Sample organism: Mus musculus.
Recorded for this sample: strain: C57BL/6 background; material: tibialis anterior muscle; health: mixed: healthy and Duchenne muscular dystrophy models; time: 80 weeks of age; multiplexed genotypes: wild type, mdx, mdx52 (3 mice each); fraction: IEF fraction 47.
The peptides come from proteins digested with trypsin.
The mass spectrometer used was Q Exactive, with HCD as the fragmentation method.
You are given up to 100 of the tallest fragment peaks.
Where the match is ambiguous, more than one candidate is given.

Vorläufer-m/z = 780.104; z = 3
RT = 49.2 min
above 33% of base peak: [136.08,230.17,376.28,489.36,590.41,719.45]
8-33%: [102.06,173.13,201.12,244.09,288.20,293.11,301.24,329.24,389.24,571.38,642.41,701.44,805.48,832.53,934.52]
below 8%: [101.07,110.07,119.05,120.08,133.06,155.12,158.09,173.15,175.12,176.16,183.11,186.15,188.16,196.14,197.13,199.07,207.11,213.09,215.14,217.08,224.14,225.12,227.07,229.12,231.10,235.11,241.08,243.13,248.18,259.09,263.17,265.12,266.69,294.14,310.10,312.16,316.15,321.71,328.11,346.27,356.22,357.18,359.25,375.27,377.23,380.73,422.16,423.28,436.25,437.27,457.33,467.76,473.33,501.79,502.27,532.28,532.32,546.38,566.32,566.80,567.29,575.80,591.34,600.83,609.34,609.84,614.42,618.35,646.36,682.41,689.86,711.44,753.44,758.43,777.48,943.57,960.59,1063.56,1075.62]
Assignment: VK[TMT6plex]NAYEESLDQLETLK[TMT6plex]
Confidence: secure
PTMs: a TMT 6/10/11-plex tag on K2 and a TMT 6/10/11-plex tag on K16; Theoretical neutral mass: 2337.2833 Da; Bond coverage: 14 of 15; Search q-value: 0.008; From protein: Myosin-4 (Myh4, Q5SX39); Taxon: Mus musculus; Observed mass: 2337.290 Da; Residues whose order the peaks leave open: V1-K2
Interpreted peaks:
376.28: y1 +K[TMT6plex]
489.36: y2 +L
590.41: y3 +T
719.45: y4 +E
832.53: y5 +L
960.59: y6 +Q
1075.62: y7 +D
457.33: b2 +VK[TMT6plex]
571.38: b3 +N
642.41: b4 +A
321.71: b4^2
805.48: b5 +Y
934.52: b6 +E
467.76: b6^2
1063.56: b7 +E
575.80: b8^2 +S
689.86: b10^2 +LD
359.25: y1-NH3
701.44: y4-H2O
943.57: y6-NH3
566.80: b8-H2O^2
567.29: b8-NH3^2
614.42: a4
777.48: a5
173.13: int(SL-CO)
183.11: int(SL-H2O)
197.13: int(TL-H2O)
199.07: int(ES-H2O)
201.12: int(SL)
207.11: int(AY-CO)
213.09: int(ET-H2O)
215.14: int(TL)
217.08: int(ES)
225.12: int(LE-H2O)
229.12: int(LD)
231.10: int(ET)
235.11: int(AY)
241.08: int(EE-H2O)
243.13: int(LE)
244.09: int(DQ)
259.09: int(EE)
265.12: int(YE-CO)
293.11: int(YE)
316.15: int(SLD)
357.18: int(LDQ)
422.16: int(YEE)
101.07: imm. Q
102.06: imm. E
136.08: imm. Y
230.17: tag ion